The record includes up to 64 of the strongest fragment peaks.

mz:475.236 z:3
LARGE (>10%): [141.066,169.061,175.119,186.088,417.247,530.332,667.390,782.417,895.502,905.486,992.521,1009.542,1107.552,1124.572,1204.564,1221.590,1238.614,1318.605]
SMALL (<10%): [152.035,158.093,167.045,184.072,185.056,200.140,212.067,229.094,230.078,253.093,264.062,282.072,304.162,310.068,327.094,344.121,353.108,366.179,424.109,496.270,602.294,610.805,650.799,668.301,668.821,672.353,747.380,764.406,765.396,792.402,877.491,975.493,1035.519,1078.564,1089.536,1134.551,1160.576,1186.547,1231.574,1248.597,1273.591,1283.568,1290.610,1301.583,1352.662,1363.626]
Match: ANNN(deam)NIDHLLER 75%; else ANN(deam)NNIDHLLER 15%
Localization is not certain.
Labelled peaks (top candidate):
a2 158.093
b2-NH3 169.061
y1 175.119
b2 186.088
internal-NN 229.094
internal-NN(deam) 230.078
internal-DH 253.093
y2 304.162
internal-NNN(deam) 344.121
internal-IDH 366.179
y3 417.247
y8-H2O++ 496.270
y4 530.332
y10-H2O++ 610.805
y5 667.390
y6-H2O 764.406
y6-NH3 765.396
y6 782.417
y7-H2O 877.491
y7 895.502
y8-NH3 992.521
y8 1009.542
y9-NH3 1107.552
y9 1124.572
y10-NH3 1221.590
b11-H2O 1231.574
y10 1238.614
y11 1352.662

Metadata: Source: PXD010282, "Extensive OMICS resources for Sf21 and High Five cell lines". Organisms in this study: Spodoptera frugiperda and Trichoplusia ni. Conditions of this sample: strain: High Five; material: cells; extract: tryptic peptides, high pH reversed-phase prefractionated; method: MaxQuant Andromeda peak list, HCD FTMS. enzyme=trypsin. Fragments with a clear isotope pattern were recalculated as singly charged ions.